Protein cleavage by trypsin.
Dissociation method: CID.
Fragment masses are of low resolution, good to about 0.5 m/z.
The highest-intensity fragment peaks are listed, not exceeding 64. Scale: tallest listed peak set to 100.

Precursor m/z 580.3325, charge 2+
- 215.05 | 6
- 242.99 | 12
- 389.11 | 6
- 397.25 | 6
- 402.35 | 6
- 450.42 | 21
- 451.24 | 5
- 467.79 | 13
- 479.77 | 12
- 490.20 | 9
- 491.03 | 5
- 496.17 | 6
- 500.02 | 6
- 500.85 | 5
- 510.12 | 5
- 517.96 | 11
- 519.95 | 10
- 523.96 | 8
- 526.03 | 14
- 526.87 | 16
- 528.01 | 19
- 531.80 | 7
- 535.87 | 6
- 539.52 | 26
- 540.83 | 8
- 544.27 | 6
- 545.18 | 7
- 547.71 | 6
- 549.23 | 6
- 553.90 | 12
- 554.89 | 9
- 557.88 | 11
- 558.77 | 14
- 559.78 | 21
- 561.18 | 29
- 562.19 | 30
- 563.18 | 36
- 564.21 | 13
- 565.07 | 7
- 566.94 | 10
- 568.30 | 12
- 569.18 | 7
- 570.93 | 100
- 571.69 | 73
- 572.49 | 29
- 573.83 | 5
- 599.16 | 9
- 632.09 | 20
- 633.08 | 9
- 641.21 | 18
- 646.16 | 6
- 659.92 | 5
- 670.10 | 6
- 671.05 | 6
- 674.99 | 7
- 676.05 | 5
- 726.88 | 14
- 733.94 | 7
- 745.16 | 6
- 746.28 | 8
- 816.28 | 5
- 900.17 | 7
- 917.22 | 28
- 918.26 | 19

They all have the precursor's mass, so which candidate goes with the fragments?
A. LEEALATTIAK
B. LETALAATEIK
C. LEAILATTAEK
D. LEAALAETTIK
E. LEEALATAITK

Answer: B
Looking at matched b and y ions, we get 3 for A, 13 for B, 5 for C, 5 for D and 3 for E.

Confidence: very high
Peak assignments: 570.93 prec-H2O++, 561.18 y(5)+, 917.22 y(9)+, 632.09 y(6)+, 918.26 y(9)+ 13C, 528.01 b(5)+, 242.99 b(2)+, 633.08 y(6)+ 13C, 490.20 y(4)+, 599.16 b(6)+, 670.10 b(7)+, 215.05 a(2)+, 745.16 y(7)+, 389.11 y(3)+, 510.12 b(5)-H2O+, 816.28 y(8)+